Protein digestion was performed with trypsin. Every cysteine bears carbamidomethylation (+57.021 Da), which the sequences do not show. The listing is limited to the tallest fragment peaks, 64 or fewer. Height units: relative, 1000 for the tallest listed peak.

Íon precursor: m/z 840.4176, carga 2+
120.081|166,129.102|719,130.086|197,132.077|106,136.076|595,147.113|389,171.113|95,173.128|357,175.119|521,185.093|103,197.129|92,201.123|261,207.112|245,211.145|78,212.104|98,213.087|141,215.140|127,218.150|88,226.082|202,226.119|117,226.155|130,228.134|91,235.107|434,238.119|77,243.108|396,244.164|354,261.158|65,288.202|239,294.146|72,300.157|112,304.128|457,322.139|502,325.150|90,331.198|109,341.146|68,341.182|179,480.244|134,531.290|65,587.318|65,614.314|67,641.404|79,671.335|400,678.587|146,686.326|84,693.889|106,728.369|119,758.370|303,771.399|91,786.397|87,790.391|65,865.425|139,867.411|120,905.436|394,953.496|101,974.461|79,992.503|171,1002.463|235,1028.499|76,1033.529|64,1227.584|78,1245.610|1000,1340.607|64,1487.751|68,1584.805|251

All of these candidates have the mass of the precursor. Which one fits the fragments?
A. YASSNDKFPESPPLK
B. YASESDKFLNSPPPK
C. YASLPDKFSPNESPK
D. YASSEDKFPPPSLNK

Option: C; peptide: YASLPDKFSPNESPK.

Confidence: 99%
Fragment annotation: 147.113 [y1], 244.164 [y2], 331.198 [y3], 671.335 [y6], 758.370 [y7], 905.436 [y8], 1033.529 [y9], 1245.610 [y11], 235.107 [b2], 322.139 [b3], 129.102 [y1-H2O], 130.086 [y1-NH3], 226.155 [y2-H2O], 304.128 [b3-H2O], 207.112 [a2], 294.146 [a3], 173.128 [internal SL-CO], 185.093 [internal SP], 201.123 [internal SL], 211.145 [internal LP], 212.104 [internal PN], 213.087 [internal PD], 341.146 [internal PNE], 341.182 [internal PDK], 120.081 [immonium F], 136.076 [immonium Y]